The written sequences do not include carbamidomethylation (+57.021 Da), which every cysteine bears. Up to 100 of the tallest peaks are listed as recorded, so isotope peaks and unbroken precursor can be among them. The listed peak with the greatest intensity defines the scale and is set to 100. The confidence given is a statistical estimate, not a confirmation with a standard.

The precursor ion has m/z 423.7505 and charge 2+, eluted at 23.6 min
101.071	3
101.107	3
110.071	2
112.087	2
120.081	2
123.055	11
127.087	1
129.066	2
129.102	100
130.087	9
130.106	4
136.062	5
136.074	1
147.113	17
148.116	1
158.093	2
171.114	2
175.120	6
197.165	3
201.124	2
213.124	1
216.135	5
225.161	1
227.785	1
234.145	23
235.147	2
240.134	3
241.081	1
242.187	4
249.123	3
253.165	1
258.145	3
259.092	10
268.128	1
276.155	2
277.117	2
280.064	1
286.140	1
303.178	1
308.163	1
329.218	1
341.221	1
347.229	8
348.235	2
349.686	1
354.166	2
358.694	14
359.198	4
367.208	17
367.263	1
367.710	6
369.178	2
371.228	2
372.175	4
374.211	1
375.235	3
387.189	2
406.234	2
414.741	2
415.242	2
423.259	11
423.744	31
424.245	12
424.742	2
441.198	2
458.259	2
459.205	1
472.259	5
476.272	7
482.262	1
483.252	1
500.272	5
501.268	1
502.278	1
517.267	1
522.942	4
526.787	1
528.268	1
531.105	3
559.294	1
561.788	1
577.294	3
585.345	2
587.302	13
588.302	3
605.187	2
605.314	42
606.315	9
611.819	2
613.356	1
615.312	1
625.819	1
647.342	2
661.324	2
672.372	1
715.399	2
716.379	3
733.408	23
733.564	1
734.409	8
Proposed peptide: LKEEISK - high, 90%
Modified residues: none; Calculated mass: 845.4858 Da; Mass error: +0.7 ppm; Intensity explained: 69%; Cleavages seen: 6 of 6; Neutral mass: 845.486 Da; Residues the ladder does not order: none
Fragment annotation:
| m/z | ion |
|---|---|
| 101.11 | immonium K |
| 129.10 | y1-H2O |
| 130.09 | y1-NH3 |
| 130.11 | y1-H2O isotope |
| 147.11 | y1 |
| 148.12 | y1 isotope |
| 201.12 | internal IS |
| 216.14 | y2-H2O |
| 225.16 | b2-NH3 |
| 234.15 | y2 |
| 235.15 | y2 isotope |
| 240.13 | internal KE-H2O |
| 241.08 | internal EE-H2O |
| 242.19 | b2 |
| 258.15 | internal KE |
| 259.09 | internal EE |
| 329.22 | y3-H2O |
| 347.23 | y3 |
| 348.24 | y3 isotope |
| 354.17 | internal EEI-H2O |
| 358.69 | y6-NH3²⁺ |
| 359.20 | y6-NH3²⁺ isotope |
| 367.21 | y6²⁺ |
| 367.71 | y6²⁺ isotope |
| 369.18 | internal KEE-H2O |
| 371.23 | b3 |
| 372.18 | internal EEI |
| 387.19 | internal KEE |
| 414.74 | p-H2O²⁺ |
| 415.24 | p-NH3²⁺ |
| 458.26 | y4-H2O |
| 476.27 | y4 |
| 482.26 | b4-H2O |
| 500.27 | b4 |
| 587.30 | y5-H2O |
| 588.30 | y5-H2O isotope |
| 605.31 | y5 |
| 606.32 | y5 isotope |
| 613.36 | b5 |
| 715.40 | y6-H2O |
| 716.38 | y6-NH3 |
| 733.41 | y6 |
| 734.41 | y6 isotope |

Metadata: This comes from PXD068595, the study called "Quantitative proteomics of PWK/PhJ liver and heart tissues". Sample from Mus musculus. Sample details: strain: PWK/PhJ; material: heart. Protease used: trypsin. Note that the data were acquired on Orbitrap Exploris 480 with HCD fragmentation.